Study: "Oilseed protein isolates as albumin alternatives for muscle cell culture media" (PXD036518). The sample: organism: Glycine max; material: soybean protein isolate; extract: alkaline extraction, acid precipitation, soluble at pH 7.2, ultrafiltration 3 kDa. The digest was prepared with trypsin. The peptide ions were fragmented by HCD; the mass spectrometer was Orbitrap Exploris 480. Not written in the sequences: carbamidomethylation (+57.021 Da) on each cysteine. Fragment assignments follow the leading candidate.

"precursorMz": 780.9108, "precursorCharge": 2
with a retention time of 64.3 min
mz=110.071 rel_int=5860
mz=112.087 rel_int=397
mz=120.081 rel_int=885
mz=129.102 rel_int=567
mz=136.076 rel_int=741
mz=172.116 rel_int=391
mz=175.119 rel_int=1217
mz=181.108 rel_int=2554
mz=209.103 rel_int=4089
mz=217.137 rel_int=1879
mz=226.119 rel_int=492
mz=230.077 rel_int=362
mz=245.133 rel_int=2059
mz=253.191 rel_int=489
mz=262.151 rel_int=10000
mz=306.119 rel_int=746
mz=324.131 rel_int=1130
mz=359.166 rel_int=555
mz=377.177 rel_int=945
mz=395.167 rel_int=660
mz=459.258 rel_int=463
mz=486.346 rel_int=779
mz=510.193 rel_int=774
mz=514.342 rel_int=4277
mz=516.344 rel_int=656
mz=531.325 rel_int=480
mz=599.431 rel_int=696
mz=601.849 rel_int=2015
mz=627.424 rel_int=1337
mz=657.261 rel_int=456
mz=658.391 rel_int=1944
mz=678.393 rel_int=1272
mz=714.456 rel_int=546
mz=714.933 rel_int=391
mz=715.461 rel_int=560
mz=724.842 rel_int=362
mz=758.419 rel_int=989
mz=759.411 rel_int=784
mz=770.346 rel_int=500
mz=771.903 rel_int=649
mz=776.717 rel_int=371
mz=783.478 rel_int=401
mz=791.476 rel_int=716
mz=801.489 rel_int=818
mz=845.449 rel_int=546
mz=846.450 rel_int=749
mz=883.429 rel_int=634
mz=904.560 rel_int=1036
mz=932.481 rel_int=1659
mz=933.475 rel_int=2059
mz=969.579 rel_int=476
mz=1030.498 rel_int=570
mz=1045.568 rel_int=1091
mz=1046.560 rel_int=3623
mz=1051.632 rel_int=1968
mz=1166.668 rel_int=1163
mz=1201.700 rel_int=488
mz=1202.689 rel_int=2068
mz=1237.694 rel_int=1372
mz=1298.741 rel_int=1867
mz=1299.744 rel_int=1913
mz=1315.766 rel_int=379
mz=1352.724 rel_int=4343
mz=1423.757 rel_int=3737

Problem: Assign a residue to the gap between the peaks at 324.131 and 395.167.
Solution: Subtraction gives 71.036, which matches the residue mass of alanine (A) (71.037).

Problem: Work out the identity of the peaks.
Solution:
175.119,y1
531.325,y5
678.393,y6
791.476,y7
904.560,y8
1051.632,y9
1237.694,y11
1352.724,y12
1423.757,y13
209.103,b2
324.131,b3
395.167,b4
510.193,b5
657.261,b6
770.346,b7
883.429,b8
1030.498,b9
306.119,b3-18
181.108,a2
771.903,prec-18^2+
110.071,immonium H
112.087,immonium R-17
120.081,immonium F

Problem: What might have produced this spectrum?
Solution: HADADFLLFVLSGR, 0.99

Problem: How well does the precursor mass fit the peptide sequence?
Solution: That is an error of -1.7 ppm, since the calculated m/z is 780.9121.

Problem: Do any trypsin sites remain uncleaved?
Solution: None.

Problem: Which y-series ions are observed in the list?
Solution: y1, y5, y6, y7, y8, y9, y11, y12 and y13.

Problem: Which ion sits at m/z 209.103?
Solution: Ion b2 is the peak at m/z 209.103: the first 2 residues (HA), charge 1+.